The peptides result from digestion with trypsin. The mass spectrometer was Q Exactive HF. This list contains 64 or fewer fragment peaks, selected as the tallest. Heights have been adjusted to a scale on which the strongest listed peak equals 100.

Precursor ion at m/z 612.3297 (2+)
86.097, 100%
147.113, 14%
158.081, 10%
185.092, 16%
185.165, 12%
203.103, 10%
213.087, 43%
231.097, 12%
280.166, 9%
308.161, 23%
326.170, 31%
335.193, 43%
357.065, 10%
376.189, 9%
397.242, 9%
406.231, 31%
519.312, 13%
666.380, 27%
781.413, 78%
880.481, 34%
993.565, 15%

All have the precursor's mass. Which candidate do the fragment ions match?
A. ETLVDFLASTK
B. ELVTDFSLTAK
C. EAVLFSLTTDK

A fits best.

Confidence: 99%
Peak labels: 86.097 imm L/I | 781.413 y7 | 335.193 y3 | 213.087 b2-H2O | 880.481 y8 | 326.170 b3-H2O | 406.231 y4 | 666.380 y6 | 993.565 y9 | 147.113 y1 | 519.312 y5 | 231.097 b2 | 203.103 a2 | 376.189 internal DFL